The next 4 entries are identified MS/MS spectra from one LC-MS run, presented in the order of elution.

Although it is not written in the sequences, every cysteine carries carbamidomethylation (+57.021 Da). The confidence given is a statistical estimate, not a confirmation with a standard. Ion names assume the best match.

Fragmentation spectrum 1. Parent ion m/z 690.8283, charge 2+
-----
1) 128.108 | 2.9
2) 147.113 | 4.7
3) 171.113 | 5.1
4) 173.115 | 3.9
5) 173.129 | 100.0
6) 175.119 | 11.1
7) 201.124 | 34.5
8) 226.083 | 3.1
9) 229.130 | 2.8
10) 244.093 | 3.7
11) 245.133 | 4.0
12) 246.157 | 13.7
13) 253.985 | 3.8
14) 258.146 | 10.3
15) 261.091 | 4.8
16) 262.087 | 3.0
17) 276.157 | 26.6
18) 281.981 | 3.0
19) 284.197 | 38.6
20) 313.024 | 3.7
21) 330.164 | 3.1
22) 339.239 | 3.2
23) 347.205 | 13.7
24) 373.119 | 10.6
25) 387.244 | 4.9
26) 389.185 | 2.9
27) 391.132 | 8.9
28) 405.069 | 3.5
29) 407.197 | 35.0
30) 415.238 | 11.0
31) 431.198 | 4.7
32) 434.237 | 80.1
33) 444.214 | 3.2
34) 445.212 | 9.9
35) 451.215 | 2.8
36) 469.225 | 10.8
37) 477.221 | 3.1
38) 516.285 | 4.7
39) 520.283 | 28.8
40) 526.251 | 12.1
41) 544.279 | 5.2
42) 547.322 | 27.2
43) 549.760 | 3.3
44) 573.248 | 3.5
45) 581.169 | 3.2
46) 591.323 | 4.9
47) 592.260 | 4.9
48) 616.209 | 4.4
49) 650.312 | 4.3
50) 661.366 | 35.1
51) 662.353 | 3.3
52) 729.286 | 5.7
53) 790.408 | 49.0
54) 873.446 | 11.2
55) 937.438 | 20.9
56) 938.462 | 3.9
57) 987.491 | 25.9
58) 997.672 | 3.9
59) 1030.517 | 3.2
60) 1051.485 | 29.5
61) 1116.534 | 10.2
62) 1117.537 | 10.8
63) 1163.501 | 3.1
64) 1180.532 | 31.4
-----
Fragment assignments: 175.119 [y1]; 246.157 [y2]; 347.205 [y3]; 434.237 [y4]; 547.322 [y5]; 661.366 [y6]; 790.408 [y7]; 937.438 [y8]; 469.225 [y8^2]; 1051.485 [y9]; 526.251 [y9^2]; 1180.532 [y10]; 201.124 [b2]; 330.164 [b3]; 444.214 [b4]; 229.130 [y2-NH3]; 873.446 [y8-CH4SO]; 987.491 [y9-CH4SO]; 1116.534 [y10-CH4SO]; 1163.501 [y10-NH3]; 173.129 [a2]; 226.083 [internal EN-H2O]; 244.093 [internal EN]; 262.087 [internal NM[Oxidation]]; 373.119 [internal ENM[Oxidation]-H2O]; 391.132 [internal ENM[Oxidation]]; 1117.537 [y10-CH4SO 13C]
Sequence: SIENM[Oxidation]ENISTAR 99%
Modifications: oxidation on M5; Formula: C54H93N17O23S; Intensity explained: 67%; Bonds covered: 10 of 11

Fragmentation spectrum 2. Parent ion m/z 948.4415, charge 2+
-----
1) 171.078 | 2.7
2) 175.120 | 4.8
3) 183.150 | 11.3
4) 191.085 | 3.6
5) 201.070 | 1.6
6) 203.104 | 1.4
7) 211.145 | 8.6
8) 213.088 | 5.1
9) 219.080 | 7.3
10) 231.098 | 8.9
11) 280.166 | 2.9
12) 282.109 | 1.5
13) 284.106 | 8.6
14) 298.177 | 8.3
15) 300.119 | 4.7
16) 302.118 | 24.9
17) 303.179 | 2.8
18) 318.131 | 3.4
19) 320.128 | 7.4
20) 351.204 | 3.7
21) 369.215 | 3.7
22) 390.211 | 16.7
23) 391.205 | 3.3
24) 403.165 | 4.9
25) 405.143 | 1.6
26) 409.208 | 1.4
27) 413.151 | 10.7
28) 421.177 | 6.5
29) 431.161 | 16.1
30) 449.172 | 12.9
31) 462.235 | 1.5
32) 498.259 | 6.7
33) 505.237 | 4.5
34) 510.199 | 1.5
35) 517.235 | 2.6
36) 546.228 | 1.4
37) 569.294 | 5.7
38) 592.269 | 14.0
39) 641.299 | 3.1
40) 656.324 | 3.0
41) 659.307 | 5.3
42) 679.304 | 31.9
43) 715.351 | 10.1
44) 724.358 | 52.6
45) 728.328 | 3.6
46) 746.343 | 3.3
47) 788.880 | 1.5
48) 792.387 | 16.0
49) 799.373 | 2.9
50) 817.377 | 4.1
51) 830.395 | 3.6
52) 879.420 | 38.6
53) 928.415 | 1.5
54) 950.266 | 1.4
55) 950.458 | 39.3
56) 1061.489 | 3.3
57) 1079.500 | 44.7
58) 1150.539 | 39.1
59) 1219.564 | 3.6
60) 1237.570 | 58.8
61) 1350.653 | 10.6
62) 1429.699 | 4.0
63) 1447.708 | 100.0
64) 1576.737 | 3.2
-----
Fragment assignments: 175.120 [y1]; 303.179 [y2]; 390.211 [y3]; 505.237 [y4]; 592.269 [y5]; 679.304 [y6]; 792.387 [y7]; 879.420 [y8]; 950.458 [y9]; 1079.500 [y10]; 1150.539 [y11]; 1237.570 [y12]; 1350.653 [y13]; 1447.708 [y14]; 724.358 [y14^2]; 1576.737 [y15]; 788.880 [y15^2]; 219.080 [b2]; 320.128 [b3]; 449.172 [b4]; 546.228 [b5]; 659.307 [b6]; 746.343 [b7]; 817.377 [b8]; 1061.489 [y10-H2O]; 1219.564 [y12-H2O]; 1429.699 [y14-H2O]; 715.351 [y14-H2O^2]; 830.395 [y16-H2O^2]; 201.070 [b2-H2O]; 302.118 [b3-H2O]; 431.161 [b4-H2O]; 641.299 [b6-H2O]; 728.328 [b7-H2O]; 799.373 [b8-H2O]; 928.415 [b9-H2O]; 191.085 [a2]; 421.177 [a4]; 183.150 [internal PL-CO]; 203.104 [internal TE-CO]; 211.145 [internal PL]; 213.088 [internal TE-H2O]; 231.098 [internal TE]; 280.166 [internal PLS-H2O]; 298.177 [internal PLS]; 300.119 [internal STE-H2O]; 318.131 [internal STE]; 369.215 [internal PLSA]; 498.259 [internal PLSAE]; 569.294 [internal PLSAEA]
Sequence: MSTEPLSAEASLSSDSQR 99%
Modifications: none; Formula: C75H126N22O33S; Intensity explained: 93%; Bonds covered: 16 of 17

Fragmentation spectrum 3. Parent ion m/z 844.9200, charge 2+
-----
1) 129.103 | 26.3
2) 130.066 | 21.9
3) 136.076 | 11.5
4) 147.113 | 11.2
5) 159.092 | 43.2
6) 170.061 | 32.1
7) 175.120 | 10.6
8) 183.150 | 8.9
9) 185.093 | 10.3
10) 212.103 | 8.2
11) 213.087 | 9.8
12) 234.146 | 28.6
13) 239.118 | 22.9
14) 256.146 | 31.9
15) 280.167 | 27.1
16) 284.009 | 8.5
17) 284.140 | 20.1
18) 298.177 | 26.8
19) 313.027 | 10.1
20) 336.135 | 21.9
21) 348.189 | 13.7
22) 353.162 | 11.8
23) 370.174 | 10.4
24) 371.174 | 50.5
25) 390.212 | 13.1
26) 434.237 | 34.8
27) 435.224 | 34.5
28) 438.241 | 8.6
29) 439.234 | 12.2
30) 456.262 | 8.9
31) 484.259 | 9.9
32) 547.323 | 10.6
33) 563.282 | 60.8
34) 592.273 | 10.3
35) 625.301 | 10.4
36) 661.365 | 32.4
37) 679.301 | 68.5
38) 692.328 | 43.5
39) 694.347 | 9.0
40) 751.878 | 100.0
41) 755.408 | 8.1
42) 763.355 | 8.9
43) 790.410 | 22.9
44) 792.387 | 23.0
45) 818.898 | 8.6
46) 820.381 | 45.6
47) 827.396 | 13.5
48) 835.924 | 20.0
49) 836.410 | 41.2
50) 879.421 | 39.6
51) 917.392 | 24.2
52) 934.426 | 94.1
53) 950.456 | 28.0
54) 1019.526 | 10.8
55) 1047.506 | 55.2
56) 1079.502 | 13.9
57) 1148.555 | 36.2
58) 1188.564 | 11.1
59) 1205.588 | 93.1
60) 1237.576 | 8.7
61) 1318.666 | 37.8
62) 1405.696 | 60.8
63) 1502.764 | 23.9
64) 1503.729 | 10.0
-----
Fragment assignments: 147.113 [y1]; 234.146 [y2]; 348.189 [y3]; 435.224 [y4]; 563.282 [y6]; 692.328 [y7]; 763.355 [y8]; 820.381 [y9]; 934.426 [y10]; 1047.506 [y11]; 1148.555 [y12]; 1205.588 [y13]; 1318.666 [y14]; 1405.696 [y15]; 1502.764 [y16]; 751.878 [y16^2]; 284.140 [b2]; 371.174 [b3]; 484.259 [b4]; 755.408 [b7]; 129.103 [y1-H2O]; 917.392 [y10-NH3]; 1188.564 [y13-NH3]; 694.347 [y15-H2O^2]; 353.162 [b3-H2O]; 1237.576 [b13-NH3]; 256.146 [a2]; 456.262 [a4]; 835.924 [prec-H2O^2]; 836.410 [prec-NH3^2]; 185.093 [internal PS]; 280.167 [internal PSL-H2O]; 298.177 [internal PSL]; 159.092 [immonium W]
Sequence: WPSLGTLNGAEGASNSK 99%
Modifications: none; Formula: C72H113N21O26; Intensity explained: 67%; Bonds covered: 15 of 16

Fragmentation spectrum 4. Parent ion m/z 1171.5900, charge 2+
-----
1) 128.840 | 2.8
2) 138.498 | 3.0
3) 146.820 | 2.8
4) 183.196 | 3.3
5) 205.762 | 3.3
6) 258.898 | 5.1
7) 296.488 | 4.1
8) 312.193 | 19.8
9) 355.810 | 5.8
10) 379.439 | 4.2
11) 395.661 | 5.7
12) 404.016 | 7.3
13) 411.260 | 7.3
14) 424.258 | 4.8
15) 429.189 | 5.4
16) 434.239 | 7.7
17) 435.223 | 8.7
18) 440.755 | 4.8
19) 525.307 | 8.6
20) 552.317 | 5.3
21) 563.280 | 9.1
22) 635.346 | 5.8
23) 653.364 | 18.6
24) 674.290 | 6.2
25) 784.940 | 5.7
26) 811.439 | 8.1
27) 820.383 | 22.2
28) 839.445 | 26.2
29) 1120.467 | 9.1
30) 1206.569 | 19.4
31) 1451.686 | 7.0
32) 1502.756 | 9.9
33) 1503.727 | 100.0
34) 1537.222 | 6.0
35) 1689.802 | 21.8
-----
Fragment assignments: 435.223 [y4]; 563.280 [y6]; 820.383 [y9]; 1206.569 [y13]; 1503.727 [y16]; 1689.802 [y17]; 312.193 [b3]; 411.260 [b4]; 525.307 [b5]; 653.364 [b6]; 839.445 [b7]; 635.346 [b6-H2O]; 424.258 [internal PLVN]; 429.189 [internal NQW]; 552.317 [internal PLVNQ]
Sequence: TPLVNQWPSLGTLN[Deamidated]GAEGASNSK 90%
Modifications: deamidation on N14; Formula: C101H160N28O36; Intensity explained: 72%; Bonds covered: 9 of 22

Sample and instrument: The biological source of the sample is Homo sapiens. The method of fragmentation was HCD.